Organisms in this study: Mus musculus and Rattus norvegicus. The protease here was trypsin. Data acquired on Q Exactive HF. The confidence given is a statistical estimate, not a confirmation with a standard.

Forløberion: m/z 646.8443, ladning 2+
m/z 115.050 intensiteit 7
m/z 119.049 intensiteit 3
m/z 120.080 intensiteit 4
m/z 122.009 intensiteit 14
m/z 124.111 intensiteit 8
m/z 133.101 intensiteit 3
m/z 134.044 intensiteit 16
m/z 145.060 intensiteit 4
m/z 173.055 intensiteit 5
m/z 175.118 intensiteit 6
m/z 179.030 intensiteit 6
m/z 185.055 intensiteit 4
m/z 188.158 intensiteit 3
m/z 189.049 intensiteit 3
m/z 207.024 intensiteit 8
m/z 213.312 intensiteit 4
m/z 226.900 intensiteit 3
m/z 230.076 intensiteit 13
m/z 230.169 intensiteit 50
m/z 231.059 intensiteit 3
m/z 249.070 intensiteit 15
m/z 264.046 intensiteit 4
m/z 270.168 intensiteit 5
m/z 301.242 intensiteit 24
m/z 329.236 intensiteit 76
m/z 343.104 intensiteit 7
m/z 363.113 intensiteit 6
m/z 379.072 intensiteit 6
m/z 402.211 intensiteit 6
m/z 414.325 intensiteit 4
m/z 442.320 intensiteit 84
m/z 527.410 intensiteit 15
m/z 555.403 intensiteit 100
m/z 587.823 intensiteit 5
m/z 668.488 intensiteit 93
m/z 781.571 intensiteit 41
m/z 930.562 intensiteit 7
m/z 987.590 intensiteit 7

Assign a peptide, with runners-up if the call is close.
(+229.16)-VLLILC(+45.99)GGDD, 90%

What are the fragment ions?
115.050 → internal GG
134.044 → y1
145.060 → internal GD-CO
173.055 → internal GD
179.030 → internal C(+45.99)G-CO
207.024 → internal C(+45.99)G
230.076 → internal GGD
230.169 → intact tag
231.059 → y2-H2O
249.070 → y2
264.046 → internal C(+45.99)GG
301.242 → a1
329.236 → b1
363.113 → y4
379.072 → internal C(+45.99)GGD
414.325 → a2
442.320 → b2
527.410 → a3
555.403 → b3
668.488 → b4
781.571 → b5
930.562 → b6
987.590 → b7